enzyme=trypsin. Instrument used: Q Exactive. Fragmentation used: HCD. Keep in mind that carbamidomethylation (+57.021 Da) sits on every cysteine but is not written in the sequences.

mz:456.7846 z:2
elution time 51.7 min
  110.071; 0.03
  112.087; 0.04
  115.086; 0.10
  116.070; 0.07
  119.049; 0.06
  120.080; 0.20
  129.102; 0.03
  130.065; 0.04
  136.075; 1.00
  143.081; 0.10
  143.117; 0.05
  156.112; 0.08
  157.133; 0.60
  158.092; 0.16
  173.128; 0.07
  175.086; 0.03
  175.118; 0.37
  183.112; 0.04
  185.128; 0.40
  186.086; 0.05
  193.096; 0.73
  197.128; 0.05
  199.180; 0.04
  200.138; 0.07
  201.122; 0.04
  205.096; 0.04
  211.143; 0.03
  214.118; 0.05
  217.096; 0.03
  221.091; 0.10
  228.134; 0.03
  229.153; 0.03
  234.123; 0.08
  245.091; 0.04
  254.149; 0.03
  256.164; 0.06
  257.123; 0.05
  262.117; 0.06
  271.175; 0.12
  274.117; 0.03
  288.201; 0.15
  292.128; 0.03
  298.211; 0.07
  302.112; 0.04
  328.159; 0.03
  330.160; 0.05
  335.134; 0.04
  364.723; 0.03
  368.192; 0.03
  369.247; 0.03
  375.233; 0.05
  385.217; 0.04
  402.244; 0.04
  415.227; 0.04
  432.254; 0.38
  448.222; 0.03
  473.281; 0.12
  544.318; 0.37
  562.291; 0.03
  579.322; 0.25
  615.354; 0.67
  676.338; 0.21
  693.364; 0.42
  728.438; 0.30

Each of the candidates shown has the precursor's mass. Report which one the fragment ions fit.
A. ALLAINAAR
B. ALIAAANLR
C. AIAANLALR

Option: B; peptide: ALIAAANLR. Totals of matched b and y ions: 8 for A, 11 for B and 6 for C.

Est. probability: 0.99
Fragment annotation: 615.354 is y6, 157.133 is a2, 185.128 is b2, 175.118 is y1, 544.318 is y5, 728.438 is y7, 158.092 is y1-NH3, 288.201 is y2, 473.281 is y4, 271.175 is y2-NH3, 298.211 is b3, 256.164 is int. IAA, 257.123 is int. AAN, 214.118 is int. AAA, 112.087 is Imm-R-NH3, 385.217 is y3-NH3, 402.244 is y3, 364.723 is y7 2+, 328.159 is int. AAAN, 369.247 is b4
Probable co-eluting peptide: GYNFGSLR (2+), giving 221.091 is b2, 335.134 is b3, 375.233 is y3, 432.254 is y4, 579.322 is y5, 693.364 is y6